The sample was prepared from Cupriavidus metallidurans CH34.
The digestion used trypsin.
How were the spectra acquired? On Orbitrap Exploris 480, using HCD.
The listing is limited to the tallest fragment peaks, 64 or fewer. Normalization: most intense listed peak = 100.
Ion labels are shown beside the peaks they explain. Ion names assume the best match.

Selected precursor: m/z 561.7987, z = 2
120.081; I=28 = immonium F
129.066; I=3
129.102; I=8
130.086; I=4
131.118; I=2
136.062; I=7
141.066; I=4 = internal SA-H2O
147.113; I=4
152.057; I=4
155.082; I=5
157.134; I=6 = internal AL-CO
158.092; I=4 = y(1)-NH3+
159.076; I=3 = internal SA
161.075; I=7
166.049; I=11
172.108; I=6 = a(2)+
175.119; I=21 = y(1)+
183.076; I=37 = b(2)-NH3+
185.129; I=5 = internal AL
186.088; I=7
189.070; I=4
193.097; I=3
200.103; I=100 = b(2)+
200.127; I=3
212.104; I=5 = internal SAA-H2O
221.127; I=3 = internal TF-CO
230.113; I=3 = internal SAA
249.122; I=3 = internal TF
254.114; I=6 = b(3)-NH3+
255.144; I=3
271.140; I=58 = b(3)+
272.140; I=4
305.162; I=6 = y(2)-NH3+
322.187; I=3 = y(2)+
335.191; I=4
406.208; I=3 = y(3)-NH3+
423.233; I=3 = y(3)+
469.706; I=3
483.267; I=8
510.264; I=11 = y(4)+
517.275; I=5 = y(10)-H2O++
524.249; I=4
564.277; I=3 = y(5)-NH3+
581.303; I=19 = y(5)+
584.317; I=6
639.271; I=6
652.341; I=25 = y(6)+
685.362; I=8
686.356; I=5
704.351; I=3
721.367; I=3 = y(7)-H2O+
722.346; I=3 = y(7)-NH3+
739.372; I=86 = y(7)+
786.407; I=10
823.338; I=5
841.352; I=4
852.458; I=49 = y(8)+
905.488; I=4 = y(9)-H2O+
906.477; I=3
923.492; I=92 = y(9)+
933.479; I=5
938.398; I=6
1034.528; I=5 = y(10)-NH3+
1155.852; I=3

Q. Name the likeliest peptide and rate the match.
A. AQALSAASTFR (prob. 99%)
Likely co-fragmented peptide: GMFTTTPNPR (2+), giving 189.07 -> b(2)+; 483.27 -> y(4)+; 584.32 -> y(5)+; 685.36 -> y(6)+; 786.41 -> y(7)+; 933.48 -> y(8)+